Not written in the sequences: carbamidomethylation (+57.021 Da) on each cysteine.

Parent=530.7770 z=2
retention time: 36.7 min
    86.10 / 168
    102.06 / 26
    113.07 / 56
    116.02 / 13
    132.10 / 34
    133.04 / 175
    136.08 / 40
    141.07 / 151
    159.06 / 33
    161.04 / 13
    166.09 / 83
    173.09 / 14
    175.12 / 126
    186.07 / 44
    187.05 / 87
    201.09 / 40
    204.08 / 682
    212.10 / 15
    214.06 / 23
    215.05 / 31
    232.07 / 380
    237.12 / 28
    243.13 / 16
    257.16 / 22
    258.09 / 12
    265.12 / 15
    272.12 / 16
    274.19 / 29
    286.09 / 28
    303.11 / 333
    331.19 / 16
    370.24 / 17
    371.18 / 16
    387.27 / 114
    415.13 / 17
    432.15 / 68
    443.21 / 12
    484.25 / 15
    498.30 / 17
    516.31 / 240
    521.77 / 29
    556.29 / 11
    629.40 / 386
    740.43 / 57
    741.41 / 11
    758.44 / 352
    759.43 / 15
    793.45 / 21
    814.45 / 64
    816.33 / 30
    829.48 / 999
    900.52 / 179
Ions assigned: y1 +R 175.12 | y2 +V 274.19 | y3 +L 387.27 | y4 +E 516.31 | y5 +I 629.40 | y6 +E 758.44 | y7 +A 829.48 | y8 +A 900.52 | b2 +CA 232.07 | b3 +A 303.11 | b4 +E 432.15 | y2-NH3 257.16 | y3-NH3 370.24 | y4-H2O 498.30 | y6-H2O 740.43 | y6-NH3 741.41 | b2-H2O 214.06 | a1 133.04 | a2 204.08 | prec-H2O++ 521.77 | int. AE-CO 173.09 | int. AE 201.09 | int. EI 243.13 | int. AAE 272.12 | int. AEIE 443.21 | imm L/I 86.10 | imm E 102.06
Rank 1: CAAEIELVR
Certainty: firm
Other candidates: none in contention
Molecular formula: C44H77N13O15S; Mass error: +1.1 ppm; Cleavages seen: 8 of 8; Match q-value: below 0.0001; Protein match: Aspartate--tRNA ligase, cytoplasmic (SMACR_00193, A0A8S9A0Y6); Position in protein: 399-407; Protein's organism: Sordaria macrospora

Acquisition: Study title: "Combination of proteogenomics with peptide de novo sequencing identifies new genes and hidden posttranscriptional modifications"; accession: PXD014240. Taxon: Sordaria macrospora. The protease used was trypsin.